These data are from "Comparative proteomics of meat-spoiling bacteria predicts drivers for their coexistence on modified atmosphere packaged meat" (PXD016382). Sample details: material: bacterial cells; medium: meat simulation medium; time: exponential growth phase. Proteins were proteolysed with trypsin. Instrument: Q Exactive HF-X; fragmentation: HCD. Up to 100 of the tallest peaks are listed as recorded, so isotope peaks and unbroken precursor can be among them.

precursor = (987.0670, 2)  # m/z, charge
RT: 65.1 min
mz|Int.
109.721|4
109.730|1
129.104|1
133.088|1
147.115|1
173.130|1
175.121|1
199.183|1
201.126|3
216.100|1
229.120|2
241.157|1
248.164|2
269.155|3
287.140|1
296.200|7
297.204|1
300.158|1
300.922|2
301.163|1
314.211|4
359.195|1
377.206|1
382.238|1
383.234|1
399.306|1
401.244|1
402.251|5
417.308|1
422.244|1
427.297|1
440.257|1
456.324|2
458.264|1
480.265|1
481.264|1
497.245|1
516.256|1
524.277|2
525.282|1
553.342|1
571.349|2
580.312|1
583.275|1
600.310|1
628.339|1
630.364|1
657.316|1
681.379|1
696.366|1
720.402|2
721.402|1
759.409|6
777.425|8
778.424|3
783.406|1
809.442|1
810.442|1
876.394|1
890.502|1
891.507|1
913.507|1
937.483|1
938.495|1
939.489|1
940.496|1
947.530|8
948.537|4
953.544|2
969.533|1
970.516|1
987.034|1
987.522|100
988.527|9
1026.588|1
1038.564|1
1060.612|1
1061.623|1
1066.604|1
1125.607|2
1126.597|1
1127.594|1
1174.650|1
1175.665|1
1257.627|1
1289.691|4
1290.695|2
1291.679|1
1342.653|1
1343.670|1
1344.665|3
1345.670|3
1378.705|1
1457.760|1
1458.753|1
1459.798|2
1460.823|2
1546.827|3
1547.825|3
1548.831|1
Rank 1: ISLLSGIDNIGIGPVFETK
Assignment confidence: confident
Close rivals: none
Modified residues: none
Chemical formula: C90H149N21O28
Monoisotopic mass: 1972.0881 Da
Mass error: +15.9 ppm
Cleavages seen: 15 of 18
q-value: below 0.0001
Observed mass: 1972.119 Da
What each peak is: y9 (947.53), y7 (777.43), b3-H2O (296.20), y7-H2O (759.41), y12 (1289.69), b3 (314.21), y9 13C (948.54), y15 (1546.83), b2 (201.13), y7 13C (778.42), y15 13C (1547.83), y4 (524.28), y6 (720.40), y14 (1459.80), y12 13C (1290.70), y2 (248.16), b6 (571.35), ID internal (229.12), b10 (1026.59), y10 (1060.61), b6-H2O (553.34), y8 (890.50), y3-H2O (359.20), y15 13C2 (1548.83), y3 (377.21), y1-H2O (129.10), y10 13C (1061.62), y8 13C (891.51), b3-H2O 13C (297.20), SLLS internal (401.24), y6 13C (721.40), y1 (147.12), b9 (913.51), y4 13C (525.28), a2 (173.13), b4 (427.30)